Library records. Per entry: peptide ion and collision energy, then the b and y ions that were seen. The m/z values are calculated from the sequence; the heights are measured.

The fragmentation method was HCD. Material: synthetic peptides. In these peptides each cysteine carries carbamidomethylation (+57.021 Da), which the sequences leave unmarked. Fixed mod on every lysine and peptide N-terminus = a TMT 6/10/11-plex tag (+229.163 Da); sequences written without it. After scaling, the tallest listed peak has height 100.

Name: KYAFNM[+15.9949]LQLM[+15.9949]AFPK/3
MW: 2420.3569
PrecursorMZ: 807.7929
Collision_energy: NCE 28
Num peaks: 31
237.168 2 y2++
376.276 12 y1
411.268 2 b3++
419.738 2 y5++
473.328 100 y2
476.280 3 y6++
484.802 3 b4++
540.310 1 y7++
541.824 9 b5++
587.428 2 b1
615.341 25 b6++
620.397 25 y3
670.369 1 y9++
671.883 28 b7++
691.434 29 y4
727.391 2 y10++
735.913 64 b8++
750.491 1 b2
792.455 41 b9++
821.529 2 b3
838.469 17 y5
865.972 19 b10++
901.491 15 b11++
951.553 10 y6
968.597 2 b4
975.025 7 b12++
1079.612 3 y7
1082.640 2 b5
1229.675 1 b6
1342.759 1 b7
1470.818 1 b8

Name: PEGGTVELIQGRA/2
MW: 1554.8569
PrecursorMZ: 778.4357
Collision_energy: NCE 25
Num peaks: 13
303.178 7 y3
431.236 8 y4
456.266 71 b2
513.287 20 b3
657.404 46 y6
733.912 100 b12++
770.425 40 b6
899.467 59 b7
1012.551 29 b8
1043.584 9 y10
1100.606 47 y11
1125.635 24 b9
1253.694 21 b10

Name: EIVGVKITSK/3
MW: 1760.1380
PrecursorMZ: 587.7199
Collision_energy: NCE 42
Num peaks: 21
359.213 100 b1
376.276 32 y1
463.308 31 y2
472.297 64 b2
517.852 18 y5++
542.860 35 b6++
564.355 58 y3
567.387 10 y6++
571.365 40 b3
595.897 39 y7++
599.402 12 b7++
628.387 37 b4
645.431 25 y8++
649.926 9 b8++
677.440 39 y4
693.442 5 b9++
701.974 28 y9++
727.455 25 b5
1034.697 13 y5
1084.713 2 b6
1190.787 5 y7

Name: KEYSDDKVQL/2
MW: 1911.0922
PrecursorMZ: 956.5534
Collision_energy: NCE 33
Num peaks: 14
541.300 4 b5++
587.428 28 b1
598.822 9 y8++
716.471 100 b2
777.443 58 b7++
826.977 83 b8++
831.514 49 y5
891.006 94 b9++
946.541 6 y6
966.566 4 b4
1033.573 9 y7
1081.593 45 b5
1196.620 76 b6
1325.679 15 y9

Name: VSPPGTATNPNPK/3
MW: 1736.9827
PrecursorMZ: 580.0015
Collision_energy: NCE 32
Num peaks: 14
237.168 6 y2++
342.716 17 y4++
376.276 20 y1
416.271 13 b2
473.328 100 y2
513.323 8 b3
587.371 17 y3
667.398 12 b5
684.424 72 y4
768.445 21 b6
798.467 5 y5
839.482 19 b7
940.530 13 b8
1054.573 27 b9

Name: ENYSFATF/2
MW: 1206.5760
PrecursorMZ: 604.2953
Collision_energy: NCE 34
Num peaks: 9
166.086 42 y1
267.134 63 y2
359.213 6 b1
473.256 14 b2
636.319 36 b3
723.351 95 b4
870.419 100 b5
941.457 69 b6
1042.504 5 b7